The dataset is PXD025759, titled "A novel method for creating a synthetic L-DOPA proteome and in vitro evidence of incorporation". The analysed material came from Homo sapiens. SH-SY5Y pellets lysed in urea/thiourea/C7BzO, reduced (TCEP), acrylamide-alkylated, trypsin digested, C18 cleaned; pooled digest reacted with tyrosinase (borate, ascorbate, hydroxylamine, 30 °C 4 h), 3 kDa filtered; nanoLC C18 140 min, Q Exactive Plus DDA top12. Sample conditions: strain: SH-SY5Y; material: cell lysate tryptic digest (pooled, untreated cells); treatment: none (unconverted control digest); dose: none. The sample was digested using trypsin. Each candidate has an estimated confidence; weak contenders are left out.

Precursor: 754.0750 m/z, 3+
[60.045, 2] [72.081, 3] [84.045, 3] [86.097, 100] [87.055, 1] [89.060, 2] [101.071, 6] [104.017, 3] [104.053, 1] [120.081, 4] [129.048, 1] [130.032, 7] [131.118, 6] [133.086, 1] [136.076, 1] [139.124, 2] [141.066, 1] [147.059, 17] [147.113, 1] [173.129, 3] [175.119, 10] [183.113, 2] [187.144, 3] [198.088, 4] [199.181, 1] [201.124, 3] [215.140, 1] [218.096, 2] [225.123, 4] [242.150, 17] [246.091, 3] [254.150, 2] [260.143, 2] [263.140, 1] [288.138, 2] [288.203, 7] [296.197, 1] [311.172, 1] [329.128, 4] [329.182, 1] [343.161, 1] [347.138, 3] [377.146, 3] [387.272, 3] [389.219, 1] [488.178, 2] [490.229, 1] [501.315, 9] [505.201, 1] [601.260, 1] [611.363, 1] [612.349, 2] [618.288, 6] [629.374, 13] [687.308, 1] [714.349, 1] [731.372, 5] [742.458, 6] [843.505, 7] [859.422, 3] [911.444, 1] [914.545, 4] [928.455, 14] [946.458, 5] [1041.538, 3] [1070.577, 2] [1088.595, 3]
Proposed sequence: IQFNDLQSLLC[Propionamide]ATLQNVLR
Certainty: near certain, 99%
Also possible: none
Molecular formula: C99H166N28O30S
Share of listed intensity explained: 82%
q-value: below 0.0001
Source protein: Importin subunit beta-1 (KPNB1, Q14974)
Taxon: Homo sapiens
Order not shown by the fragments: I1-Q2, N4-D5, Q7-S8
Assigned peaks:
* 86.097 = immonium L/I
* 242.150 = b2
* 928.455 = b8-18
* 629.374 = y5
* 175.119 = y1
* 501.315 = y4
* 288.203 = y2
* 843.505 = y7
* 101.071 = immonium Q
* 742.458 = y6
* 618.288 = b5
* 731.372 = b6
* 946.458 = b8
* 329.128 = int(C[Propionamide]AT-18)
* 914.545 = y8
* 225.123 = b2-17
* 120.081 = immonium F
* 377.146 = int(FND)
* 72.081 = immonium V
* 246.091 = int(C[Propionamide]A)
* 201.124 = int(SL)
* 84.045 = immonium Q-17
* 1088.595 = y9
* 387.272 = y3
* 347.138 = int(C[Propionamide]AT)
* 1041.538 = b9-18
* 173.129 = int(SL-28)
* 187.144 = int(TL-28)
* 218.096 = int(C[Propionamide]A-28)
* 60.045 = immonium S
* 288.138 = int(LC[Propionamide])
* 1070.577 = y9-18
* 183.113 = int(SL-18)
* 260.143 = int(LC[Propionamide]-28)
* 612.349 = y5-17
* 311.172 = int(LQS-18)
* 601.260 = b5-17
* 490.229 = int(FNDL)
* 389.219 = b3
* 87.055 = immonium N
* 215.140 = int(TL)
* 505.201 = int(QFND)
* 714.349 = b6-17
* 329.182 = int(LQS)
* 343.161 = int(NDL)